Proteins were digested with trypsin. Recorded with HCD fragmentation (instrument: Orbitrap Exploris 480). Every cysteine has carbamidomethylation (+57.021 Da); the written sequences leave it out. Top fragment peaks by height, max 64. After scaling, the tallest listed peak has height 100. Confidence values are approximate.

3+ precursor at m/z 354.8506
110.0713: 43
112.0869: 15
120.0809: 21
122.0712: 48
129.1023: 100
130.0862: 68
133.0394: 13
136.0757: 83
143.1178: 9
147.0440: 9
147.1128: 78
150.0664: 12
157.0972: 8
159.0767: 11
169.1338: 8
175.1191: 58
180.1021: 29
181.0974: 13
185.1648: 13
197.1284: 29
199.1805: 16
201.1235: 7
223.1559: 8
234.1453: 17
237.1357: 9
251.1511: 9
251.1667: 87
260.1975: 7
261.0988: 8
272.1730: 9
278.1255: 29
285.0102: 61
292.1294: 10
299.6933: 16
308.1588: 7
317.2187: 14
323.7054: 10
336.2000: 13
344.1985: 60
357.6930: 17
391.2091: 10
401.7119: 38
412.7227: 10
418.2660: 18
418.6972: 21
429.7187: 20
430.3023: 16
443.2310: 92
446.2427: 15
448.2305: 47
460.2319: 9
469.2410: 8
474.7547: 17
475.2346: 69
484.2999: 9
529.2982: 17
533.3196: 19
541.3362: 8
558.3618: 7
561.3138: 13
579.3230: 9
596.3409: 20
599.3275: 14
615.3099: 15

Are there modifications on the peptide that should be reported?
Yes. What should be reported: oxidation on M2.

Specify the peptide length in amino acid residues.
9 residues.

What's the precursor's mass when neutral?
The m/z less the proton mass (1.00728), all multiplied by 3, is 1061.530 Da.

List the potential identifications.
IM[Oxidation]DADGIRR
Confidence in the match: secure

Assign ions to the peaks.
- 112.0869: imm. R-NH3
- 175.1191: y(1)
- 197.1284: b(2)-CH4SO
- 251.1667: y(4)++
- 344.1985: y(6)++
- 401.7119: y(7)++
- 443.2310: y(8)-CH4SO++
- 475.2346: y(8)++
- 484.2999: y(4)-NH3
- 599.3275: y(5)-NH3

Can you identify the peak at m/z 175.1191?
At m/z 175.1191 the ion is y(1), which denotes the last residue (R), charge 1+.

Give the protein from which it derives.
Bifunctional protein PyrR (pyrR, A0A857DIK2), residues 9 to 17.